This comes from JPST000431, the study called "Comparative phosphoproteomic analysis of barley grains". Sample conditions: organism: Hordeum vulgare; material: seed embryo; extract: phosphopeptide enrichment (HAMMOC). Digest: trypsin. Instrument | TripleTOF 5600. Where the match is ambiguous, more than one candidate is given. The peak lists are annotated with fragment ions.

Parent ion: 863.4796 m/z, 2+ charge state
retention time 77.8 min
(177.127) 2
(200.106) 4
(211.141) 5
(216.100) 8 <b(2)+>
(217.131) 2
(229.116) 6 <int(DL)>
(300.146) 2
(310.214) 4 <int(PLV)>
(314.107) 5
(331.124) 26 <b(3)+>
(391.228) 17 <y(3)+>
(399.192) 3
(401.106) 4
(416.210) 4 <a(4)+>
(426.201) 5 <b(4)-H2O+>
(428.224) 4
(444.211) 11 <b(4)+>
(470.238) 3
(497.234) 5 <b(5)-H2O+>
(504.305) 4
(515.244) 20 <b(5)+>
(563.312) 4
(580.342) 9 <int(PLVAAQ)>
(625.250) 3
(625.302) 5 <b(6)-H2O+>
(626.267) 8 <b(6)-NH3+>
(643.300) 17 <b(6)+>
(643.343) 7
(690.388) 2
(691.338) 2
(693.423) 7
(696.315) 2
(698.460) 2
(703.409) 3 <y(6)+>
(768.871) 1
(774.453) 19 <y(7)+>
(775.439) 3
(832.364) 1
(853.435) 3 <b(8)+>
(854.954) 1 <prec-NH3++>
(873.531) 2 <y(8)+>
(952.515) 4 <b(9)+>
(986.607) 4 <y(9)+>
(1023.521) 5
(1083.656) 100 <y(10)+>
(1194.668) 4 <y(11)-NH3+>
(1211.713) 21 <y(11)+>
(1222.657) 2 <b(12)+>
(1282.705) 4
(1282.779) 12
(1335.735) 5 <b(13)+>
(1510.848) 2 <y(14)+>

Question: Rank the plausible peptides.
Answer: SQDLAQPLVAAQIPFK (prob. 0.99)

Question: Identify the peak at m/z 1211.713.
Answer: m/z: 1211.713 | Ion: y(11)+ | Description: the last 11 residues (QPLVAAQIPFK), charge 1+

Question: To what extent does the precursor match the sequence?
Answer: Theory gives m/z 863.4803; the error is then -0.9 ppm.

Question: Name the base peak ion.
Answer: m/z 1083.656 is y(10)+: the last 10 residues (PLVAAQIPFK), charge 1+.

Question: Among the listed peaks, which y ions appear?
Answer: y3, y6, y7, y8, y9, y10, y11 and y14.